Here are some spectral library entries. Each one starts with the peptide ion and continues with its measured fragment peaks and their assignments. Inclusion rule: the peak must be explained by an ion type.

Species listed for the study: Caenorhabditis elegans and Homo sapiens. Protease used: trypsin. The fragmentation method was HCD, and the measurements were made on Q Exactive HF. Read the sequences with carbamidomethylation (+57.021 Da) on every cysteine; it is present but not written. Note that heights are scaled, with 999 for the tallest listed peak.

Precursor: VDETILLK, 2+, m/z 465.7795
- 72.081 [746] <immonium V>
- 84.045 [150] <immonium E-H2O>
- 84.081 [98] <immonium K-NH3>
- 86.097 [999] <immonium L/I>
- 88.040 [58] <immonium D>
- 102.056 [50] <immonium E>
- 129.102 [185] <y1-H2O>
- 130.086 [85] <y1-NH3>
- 147.113 [223] <y1>
- 187.108 [186] <a2>
- 197.129 [70] <TI-H2O internal>
- 199.181 [135] <IL-CO internal>
- 215.103 [163] <b2>
- 215.139 [57] <TI internal>
- 227.176 [53] <IL internal>
- 260.197 [112] <y2>
- 328.115 [68] <DET-H2O internal>
- 346.124 [68] <DET internal>
- 373.281 [100] <y3>
- 459.210 [64] <DETI internal>
- 716.456 [61] <y6>
- 831.484 [112] <y7>
Assignment confidence: confident

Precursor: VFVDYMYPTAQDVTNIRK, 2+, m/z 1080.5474
- 219.149 [244] <a2>
- 247.144 [335] <b2>
- 267.115 [54] <YM-CO internal>
- 279.097 [108] <DY internal>
- 295.111 [73] <YM internal>
- 303.214 [45] <y2>
- 362.171 [144] <FVD internal>
- 378.166 [173] <VDY internal>
- 410.137 [126] <DYM internal>
- 461.239 [97] <b4>
- 509.208 [87] <VDYM internal>
- 525.234 [120] <FVDY internal>
- 573.201 [47] <DYMY internal>
- 596.309 [57] <a5>
- 621.845 [70] <y11++>
- 624.304 [75] <b5>
- 631.389 [56] <y5>
- 703.380 [78] <y12++>
- 730.459 [148] <y6>
- 755.349 [53] <b6>
- 973.550 [70] <y8>
- 1044.588 [62] <y9>
- 1145.623 [53] <y10>
- 1224.663 [46] <y11-H2O>
- 1225.662 [78] <y11-NH3>
- 1242.681 [999] <y11>
- 1405.740 [303] <y12>
- 1536.787 [163] <y13>
- 1699.868 [49] <y14>
- 1814.891 [89] <y15>
Assignment confidence: confident

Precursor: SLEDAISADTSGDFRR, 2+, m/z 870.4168
- 173.129 [438] <a2>
- 175.119 [473] <y1>
- 201.123 [344] <b2>
- 316.116 [106] <EDA internal>
- 427.185 [102] <b4-H2O>
- 445.190 [181] <b4>
- 461.262 [107] <y3-NH3>
- 478.288 [472] <y3>
- 488.237 [126] <a5>
- 498.218 [210] <b5-H2O>
- 516.229 [369] <b5>
- 648.320 [999] <y12++>
- 705.833 [225] <y13++>
- 770.355 [173] <y14++>
- 774.346 [154] <b15-H2O++>
- 820.413 [199] <y7-H2O>
- 821.396 [145] <y7-NH3>
- 861.407 [340] <parent-H2O++>
- 1093.497 [136] <y10-H2O>
- 1094.480 [348] <y10-NH3>
- 1111.507 [177] <y10>
Assignment confidence: confident